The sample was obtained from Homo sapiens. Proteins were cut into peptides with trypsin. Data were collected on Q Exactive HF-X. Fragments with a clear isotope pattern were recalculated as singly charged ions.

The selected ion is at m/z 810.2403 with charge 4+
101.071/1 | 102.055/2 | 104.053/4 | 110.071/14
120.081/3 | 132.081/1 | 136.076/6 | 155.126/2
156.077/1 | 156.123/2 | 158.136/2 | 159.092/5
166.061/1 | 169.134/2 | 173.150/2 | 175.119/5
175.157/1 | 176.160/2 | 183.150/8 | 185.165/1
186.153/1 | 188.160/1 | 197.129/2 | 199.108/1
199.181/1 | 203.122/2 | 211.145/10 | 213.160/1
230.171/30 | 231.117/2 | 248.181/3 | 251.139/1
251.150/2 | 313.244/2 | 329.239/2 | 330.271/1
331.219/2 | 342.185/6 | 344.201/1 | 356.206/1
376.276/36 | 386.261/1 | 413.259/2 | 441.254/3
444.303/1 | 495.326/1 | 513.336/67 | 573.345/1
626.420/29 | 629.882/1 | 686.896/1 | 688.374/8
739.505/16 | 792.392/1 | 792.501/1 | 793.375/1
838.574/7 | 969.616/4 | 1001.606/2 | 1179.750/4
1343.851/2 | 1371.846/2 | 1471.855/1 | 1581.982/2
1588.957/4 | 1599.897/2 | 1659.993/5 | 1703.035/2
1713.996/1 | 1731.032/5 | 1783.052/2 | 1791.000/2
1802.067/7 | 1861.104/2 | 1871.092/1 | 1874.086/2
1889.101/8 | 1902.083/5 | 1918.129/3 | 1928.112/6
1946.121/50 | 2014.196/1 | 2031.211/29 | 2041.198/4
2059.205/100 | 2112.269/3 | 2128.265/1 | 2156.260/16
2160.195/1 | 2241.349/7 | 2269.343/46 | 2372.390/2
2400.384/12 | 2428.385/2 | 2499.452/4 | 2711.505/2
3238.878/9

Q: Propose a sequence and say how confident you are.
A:
  [TMT6plex]-TLEDGK[TMT6plex]K[TMT6plex]EAAASGLPLMVIIHK[TMT6plex] 99%

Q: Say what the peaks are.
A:
376.276	y1
513.336	y2
626.420	y3
739.505	y4
838.574	y5
969.616	y6
1179.750	y8
331.219	b1
444.303	b2
573.345	b3
688.374	b4
1588.957	b8
1659.993	b9
1731.032	b10
1802.067	b11
1889.101	b12
1946.121	b13
2059.205	b14
2156.260	b15
2269.343	b16
2400.384	b17
2499.452	b18
495.326	y2-H2O
1713.996	b10-NH3
1871.092	b12-H2O
1928.112	b13-H2O
2041.198	b14-H2O
1703.035	a10
1861.104	a12
1918.129	a13
2031.211	a14
2128.265	a15
2241.349	a16
2372.390	a17
183.150	internal-LP-CO
185.165	internal-VI-CO
203.122	internal-MV-CO
211.145	internal-LP
213.160	internal-VI
231.117	internal-MV
251.150	internal-IH
342.185	internal-PLM
344.201	internal-LMV
441.254	internal-PLMV
102.055	E immonium
104.053	M immonium
110.071	H immonium
230.171	whole tag